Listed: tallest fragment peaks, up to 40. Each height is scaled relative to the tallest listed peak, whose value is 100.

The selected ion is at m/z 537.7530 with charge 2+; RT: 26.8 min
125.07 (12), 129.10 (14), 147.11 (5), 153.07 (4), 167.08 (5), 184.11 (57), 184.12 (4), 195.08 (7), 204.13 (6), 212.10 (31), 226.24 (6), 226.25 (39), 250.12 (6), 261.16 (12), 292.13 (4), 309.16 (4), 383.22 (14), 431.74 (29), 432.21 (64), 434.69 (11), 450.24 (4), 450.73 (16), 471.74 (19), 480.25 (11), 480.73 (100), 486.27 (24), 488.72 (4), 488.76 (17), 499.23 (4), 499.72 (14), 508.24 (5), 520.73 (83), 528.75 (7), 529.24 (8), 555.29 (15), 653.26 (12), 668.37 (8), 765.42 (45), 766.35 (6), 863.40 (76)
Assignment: NPPLS[+79.9663]PQGGK 99%
Modified residues: phosphorylation on S5 | Formula: C43H72N13O17P | Bonds covered: 8 of 9 | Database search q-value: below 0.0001
Fragment assignments:
125.07 12 ?
129.10 14 y1-H2O
147.11 5 y1
153.07 4 ?
167.08 5 ?
184.11 57 a2
184.12 4 ?
195.08 7 b2-NH3
204.13 6 y2
212.10 31 b2
226.24 6 ?
226.25 39 ?
250.12 6 ?
261.16 12 y3
292.13 4 b3-NH3
309.16 4 b3
383.22 14 y8-H3PO4++
431.74 29 y9-H3PO4++
432.21 64 y8++
434.69 11 ?
450.24 4 ?
450.73 16 ?
471.74 19 ?
480.25 11 ?
480.73 100 y9++
486.27 24 y5
488.72 4 ?
488.76 17 p-H3PO4++
499.23 4 ?
499.72 14 ?
508.24 5 ?
520.73 83 ?
528.75 7 p-H2O++
529.24 8 p-NH3++
555.29 15 y6-H3PO4
653.26 12 y6
668.37 8 y7-H3PO4
765.42 45 y8-H3PO4
766.35 6 y7
863.40 76 y8

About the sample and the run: The sample was prepared from Arabidopsis thaliana. Peptides were generated by digestion with trypsin. Run on Q Exactive, fragmented with HCD.